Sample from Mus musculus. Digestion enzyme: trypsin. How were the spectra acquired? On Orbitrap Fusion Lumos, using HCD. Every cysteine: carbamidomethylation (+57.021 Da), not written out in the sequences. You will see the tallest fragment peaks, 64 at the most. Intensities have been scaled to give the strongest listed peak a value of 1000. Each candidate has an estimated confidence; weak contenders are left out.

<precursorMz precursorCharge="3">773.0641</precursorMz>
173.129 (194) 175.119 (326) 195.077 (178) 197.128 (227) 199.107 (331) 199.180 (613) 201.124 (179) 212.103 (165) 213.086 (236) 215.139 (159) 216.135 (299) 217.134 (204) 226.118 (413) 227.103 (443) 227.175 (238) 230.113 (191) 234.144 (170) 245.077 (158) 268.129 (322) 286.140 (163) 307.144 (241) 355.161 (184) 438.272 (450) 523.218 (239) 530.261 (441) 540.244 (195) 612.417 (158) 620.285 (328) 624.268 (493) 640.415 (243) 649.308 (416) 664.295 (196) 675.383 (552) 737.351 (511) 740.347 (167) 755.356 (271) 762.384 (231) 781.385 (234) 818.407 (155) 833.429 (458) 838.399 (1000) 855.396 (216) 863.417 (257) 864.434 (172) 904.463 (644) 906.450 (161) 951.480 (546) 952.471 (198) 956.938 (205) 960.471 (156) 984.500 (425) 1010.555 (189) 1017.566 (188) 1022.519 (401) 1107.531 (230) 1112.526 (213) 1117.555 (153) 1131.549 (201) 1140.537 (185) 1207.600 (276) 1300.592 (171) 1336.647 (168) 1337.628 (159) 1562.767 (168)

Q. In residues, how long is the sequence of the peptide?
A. 21 residues in total.

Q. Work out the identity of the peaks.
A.
* 234.144 = y2 +SK
* 523.218 = y4 +CE
* 624.268 = y5 +T
* 737.351 = y6 +L
* 838.399 = y7 +T
* 951.480 = y8 +L
* 1022.519 = y9 +A
* 1207.600 = y11 +GQ
* 1336.647 = y12 +E
* 781.385 = y14 2+ +PQ
* 227.175 = b2 +II
* 216.135 = y2-H2O
* 199.180 = a2
* 268.129 = PST-H2O internal
* 286.140 = PST internal
* 355.161 = PQE internal
* 530.261 = PSTPF internal
* 540.244 = PQEGQ internal

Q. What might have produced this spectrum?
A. IIPSTPFPQEGQALTLTCESK [99%]
Looks chimeric with: DKAPGQLECETAIAALNSCLR (3+), giving y1 175.119, y5 649.308, y7 833.429, y8 904.463, b12 1300.592